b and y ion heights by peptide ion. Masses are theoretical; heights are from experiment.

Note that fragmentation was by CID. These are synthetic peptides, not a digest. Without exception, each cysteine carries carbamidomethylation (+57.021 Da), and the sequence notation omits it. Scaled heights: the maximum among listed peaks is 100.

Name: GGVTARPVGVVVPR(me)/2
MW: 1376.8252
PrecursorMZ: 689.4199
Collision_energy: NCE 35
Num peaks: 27
286.187 7 y2
315.166 4 b4
385.256 3 y3
386.203 6 b5
418.771 3 y8 2+
447.761 7 b10 2+
484.324 8 y4
496.822 9 y9 2+
532.340 9 y10 2+
542.305 31 b6
546.830 4 b12 2+
582.864 5 y11 2+
583.393 5 y5
595.356 3 b13 2+
632.398 6 y12 2+
639.357 2 b7
640.414 13 y6
660.909 21 y13 2+
738.426 2 b8
739.482 3 y7
795.447 2 b9
836.535 100 y8
894.516 14 b10
992.636 1 y9
993.584 22 b11
1092.652 63 b12
1189.705 10 b13

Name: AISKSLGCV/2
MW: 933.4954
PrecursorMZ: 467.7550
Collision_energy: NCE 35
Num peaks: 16
185.128 23 b2
272.160 2 b3
278.117 3 y2
335.138 12 y3
375.694 2 y7 2+
400.255 11 b4
409.215 24 b8 2+
432.236 3 y8 2+
448.222 2 y4
487.287 1 b5
535.254 3 y5
600.372 17 b6
657.393 3 b7
663.349 5 y6
750.381 100 y7
817.424 10 b8

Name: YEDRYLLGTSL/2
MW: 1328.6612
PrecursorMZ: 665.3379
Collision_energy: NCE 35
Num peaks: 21
219.134 20 y2
293.113 4 b2
320.182 4 y3
377.203 14 y4
408.140 2 b3
477.240 3 b7 2+
490.287 30 y5
505.751 3 b8 2+
556.275 17 b9 2+
564.241 6 b4
599.791 24 b10 2+
603.371 6 y6
727.305 7 b5
766.435 3 y7
840.389 51 b6
922.536 3 y8
953.473 100 b7
1010.494 17 b8
1037.563 8 y9
1111.542 43 b9
1198.574 3 b10